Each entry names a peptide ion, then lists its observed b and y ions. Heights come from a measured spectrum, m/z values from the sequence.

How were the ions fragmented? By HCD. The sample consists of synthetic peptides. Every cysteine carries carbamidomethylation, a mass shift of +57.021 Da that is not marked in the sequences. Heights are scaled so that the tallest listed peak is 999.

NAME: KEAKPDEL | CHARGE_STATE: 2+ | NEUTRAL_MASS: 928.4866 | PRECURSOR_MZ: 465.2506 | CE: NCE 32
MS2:
	473.224 (999) = y4
	801.399 (515) = y7
	672.356 (390) = y6
	132.102 (190) = y1
	329.182 (174) = b3
	399.703 (155) = b7 2+
	601.319 (154) = y5
	669.357 (86) = b6
	798.399 (82) = b7
	335.182 (74) = b6 2+

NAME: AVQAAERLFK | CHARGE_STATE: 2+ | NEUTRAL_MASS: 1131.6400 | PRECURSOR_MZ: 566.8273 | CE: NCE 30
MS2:
	834.483 (999) = y7
	481.775 (807) = y8 2+
	962.542 (699) = y8
	763.446 (542) = y6
	171.113 (400) = b2
	299.171 (368) = b3
	147.113 (290) = y1
	531.309 (284) = y9 2+
	986.542 (220) = b9
	839.473 (189) = b8
	692.409 (179) = y5
	563.366 (137) = y4
	294.181 (132) = y2
	370.208 (107) = b4
	726.389 (78) = b7
	363.698 (67) = b7 2+
	441.246 (23) = b5
	420.240 (19) = b8 2+
	417.745 (16) = y7 2+

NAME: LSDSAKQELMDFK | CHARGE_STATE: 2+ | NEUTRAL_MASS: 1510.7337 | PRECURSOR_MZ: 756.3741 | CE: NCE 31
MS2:
	294.181 (999) = y2
	699.832 (467) = y12 2+
	1218.567 (363) = b11
	147.113 (283) = y1
	656.316 (259) = y11 2+
	1038.529 (256) = y8
	910.434 (254) = y7
	598.803 (242) = y10 2+
	409.208 (232) = y3
	859.416 (171) = b8
	540.249 (161) = y4
	782.375 (160) = y6
	653.333 (154) = y5
	972.500 (131) = b9
	1109.566 (112) = y9
	730.373 (111) = b7
	201.123 (105) = b2
	1196.598 (97) = y10
	1311.625 (95) = y11
	1103.540 (91) = b10
	474.219 (87) = b5
	519.768 (73) = y8 2+
	316.150 (67) = b3
	403.182 (66) = b4
	602.314 (62) = b6
	1365.635 (52) = b12
	1398.657 (46) = y12
	609.787 (38) = b11 2+
	555.287 (29) = y9 2+
	486.753 (16) = b9 2+

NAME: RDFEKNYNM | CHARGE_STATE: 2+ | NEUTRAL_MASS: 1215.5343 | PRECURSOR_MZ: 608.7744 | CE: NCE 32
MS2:
	548.246 (999) = b4
	676.341 (706) = b5
	790.384 (522) = b6
	477.227 (428) = b7 2+
	264.101 (316) = y2
	395.696 (252) = b6 2+
	953.448 (247) = b7
	534.249 (210) = b8 2+
	419.204 (176) = b3
	272.135 (168) = b2
	150.058 (127) = y1
	427.165 (52) = y3
	669.302 (46) = y5
	1067.490 (38) = b8
	338.674 (17) = b5 2+

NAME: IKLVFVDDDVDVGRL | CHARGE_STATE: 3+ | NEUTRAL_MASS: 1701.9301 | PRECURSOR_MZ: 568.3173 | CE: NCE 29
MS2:
	559.320 (999) = y5
	444.293 (356) = y4
	345.224 (311) = y3
	1045.556 (202) = b9
	658.388 (114) = y6
	454.339 (83) = b4
	601.407 (82) = b5
	1003.469 (75) = y9
	700.476 (66) = b6
	242.186 (60) = b2
	773.415 (53) = y7
	523.282 (44) = b9 2+
	888.442 (41) = y8
	355.270 (30) = b3
	815.503 (26) = b7
	1259.652 (24) = b11
	329.698 (20) = y6 2+
	930.529 (19) = b8
	222.650 (14) = y4 2+
	408.255 (14) = b7 2+
	280.164 (12) = y5 2+
	465.768 (9) = b8 2+
	630.330 (9) = b11 2+
	795.430 (9) = y14 2+
	288.203 (9) = y2
	1102.537 (8) = y10
	625.307 (8) = y11 2+
	132.102 (8) = y1
	1144.625 (7) = b10
	1249.606 (6) = y11
	551.772 (5) = y10 2+
	350.741 (5) = b6 2+
	301.207 (5) = b5 2+
	786.425 (3) = b14 2+
	572.816 (2) = b10 2+
	387.211 (1) = y7 2+
	502.238 (1) = y9 2+

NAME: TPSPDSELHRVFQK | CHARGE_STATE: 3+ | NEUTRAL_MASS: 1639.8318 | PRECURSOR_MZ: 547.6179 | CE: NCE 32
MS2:
	678.357 (999) = y11 2+
	721.873 (602) = y12 2+
	199.108 (292) = b2
	147.113 (224) = y1
	572.317 (216) = y9 2+
	770.399 (168) = y13 2+
	629.831 (143) = y10 2+
	422.240 (90) = y3
	286.140 (76) = b3
	464.280 (56) = y7 2+
	814.468 (53) = y6
	275.171 (47) = y2

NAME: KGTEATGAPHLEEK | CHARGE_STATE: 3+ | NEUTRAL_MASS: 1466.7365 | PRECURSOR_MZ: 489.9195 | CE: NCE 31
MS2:
	376.701 (999) = y6 2+
	752.394 (657) = y6
	670.328 (471) = y13 2+
	716.357 (447) = b8
	596.801 (441) = b12 2+
	645.320 (403) = b7
	147.113 (401) = y1
	518.282 (386) = y4
	475.738 (357) = b10 2+
	880.452 (271) = y8
	661.323 (270) = b13 2+
	276.155 (253) = y2
	526.772 (171) = y10 2+
	186.124 (127) = b2

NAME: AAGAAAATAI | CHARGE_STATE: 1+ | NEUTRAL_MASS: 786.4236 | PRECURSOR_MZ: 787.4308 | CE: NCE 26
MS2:
	413.214 (999) = b6
	484.251 (667) = b7
	342.177 (524) = b5
	585.299 (486) = b8
	656.336 (271) = b9
	271.140 (186) = b4
	446.261 (76) = y5
	304.187 (38) = y3
	517.298 (38) = y6
	200.103 (35) = b3
	375.224 (33) = y4
	203.139 (23) = y2
	645.357 (18) = y8
	143.081 (8) = b2
	588.335 (7) = y7
	132.102 (2) = y1
	716.394 (2) = y9

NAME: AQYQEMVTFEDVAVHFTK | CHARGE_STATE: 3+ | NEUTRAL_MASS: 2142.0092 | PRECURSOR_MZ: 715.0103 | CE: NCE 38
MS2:
	200.103 (999) = b2
	532.288 (899) = y4
	702.393 (387) = y6
	395.229 (360) = y3
	1045.531 (334) = y9
	631.356 (315) = y5
	916.489 (299) = y8
	1293.647 (287) = y11
	147.113 (271) = y1
	801.462 (220) = y7
	1192.600 (164) = y10
	248.160 (125) = y2
	363.166 (108) = b3
	620.267 (92) = b5
	1392.716 (73) = y12
	491.225 (39) = b4
	523.269 (29) = y9 2+

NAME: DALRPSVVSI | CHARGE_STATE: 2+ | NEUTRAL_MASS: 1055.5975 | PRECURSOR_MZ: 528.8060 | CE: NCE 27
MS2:
	838.478 (999) = b8
	219.134 (708) = y2
	739.410 (475) = b7
	925.510 (283) = b9
	132.102 (176) = y1
	463.259 (134) = b9 2+
	456.257 (74) = b4
	419.743 (73) = b8 2+
	318.202 (45) = y3
	370.208 (30) = b7 2+
	601.356 (29) = y6
	640.341 (28) = b6
	187.071 (25) = b2
	757.457 (23) = y7
	870.541 (21) = y8
	300.155 (6) = b3
	320.674 (4) = b6 2+

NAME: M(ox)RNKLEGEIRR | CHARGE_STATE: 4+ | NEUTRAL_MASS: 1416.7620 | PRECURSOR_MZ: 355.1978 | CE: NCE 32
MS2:
	380.209 (999) = y6 2+
	222.656 (451) = y3 2+
	436.751 (439) = y7 2+
	315.688 (414) = y5 2+
	175.119 (200) = y1
	546.282 (64) = b4
	418.187 (54) = b3
	330.187 (33) = b5 2+
	424.249 (29) = y10 3+
	500.799 (20) = y8 2+
	630.368 (19) = y5
	304.144 (17) = b2
	444.304 (16) = y3
	287.177 (12) = y4 2+
	557.820 (12) = y9 2+
	759.411 (12) = y6
	273.644 (10) = b4 2+
	166.114 (10) = y2 2+
	334.201 (8) = y8 3+
	331.220 (8) = y2
	394.708 (7) = b6 2+
	291.503 (7) = y7 3+
	363.190 (7) = b9 3+
	423.219 (6) = b7 2+
	487.740 (6) = b8 2+
	573.347 (3) = y4

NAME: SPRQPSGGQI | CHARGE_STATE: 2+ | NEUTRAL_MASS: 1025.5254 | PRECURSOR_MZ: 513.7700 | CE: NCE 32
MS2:
	469.252 (999) = b4
	767.379 (995) = b8
	895.438 (822) = b9
	653.337 (674) = b6
	710.358 (629) = b7
	448.223 (418) = b9 2+
	558.288 (366) = y6
	341.193 (361) = b3
	384.193 (317) = b8 2+
	132.102 (310) = y1
	470.254 (240) = y9 2+
	355.683 (162) = b7 2+
	842.448 (147) = y8
	185.092 (126) = b2
	566.305 (119) = b5
	327.172 (112) = b6 2+
	260.160 (91) = y2
	283.656 (36) = b5 2+
	317.182 (30) = y3
	461.235 (29) = y5
	374.203 (23) = y4
	939.501 (17) = y9
	686.347 (11) = y7

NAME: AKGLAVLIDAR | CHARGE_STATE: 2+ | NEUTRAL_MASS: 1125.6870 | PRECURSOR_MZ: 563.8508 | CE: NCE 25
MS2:
	927.562 (999) = y9
	246.156 (677) = y2
	757.457 (520) = y7
	881.545 (413) = b9
	200.139 (332) = b2
	686.420 (300) = y6
	587.351 (297) = y5
	540.350 (166) = b6
	370.245 (158) = b4
	528.332 (138) = y10 2+
	441.276 (129) = b9 2+
	441.282 (129) = b5
	474.267 (124) = y4
	870.541 (107) = y8
	653.434 (92) = b7
	361.183 (77) = y3
	766.519 (45) = b8
	175.119 (44) = y1
	257.161 (40) = b3
	327.221 (12) = b7 2+

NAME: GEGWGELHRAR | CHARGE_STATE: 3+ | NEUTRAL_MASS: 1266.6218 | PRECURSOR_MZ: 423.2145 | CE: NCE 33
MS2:
	541.286 (999) = y9 2+
	419.736 (587) = y7 2+
	512.775 (185) = y8 2+
	187.071 (183) = b2
	326.704 (140) = y5 2+
	175.119 (88) = y1
	246.156 (42) = y2
	391.225 (42) = y6 2+
	270.162 (38) = y4 2+
	539.316 (23) = y4
	838.464 (18) = y7
	652.400 (6) = y5
	430.172 (6) = b4
	402.257 (5) = y3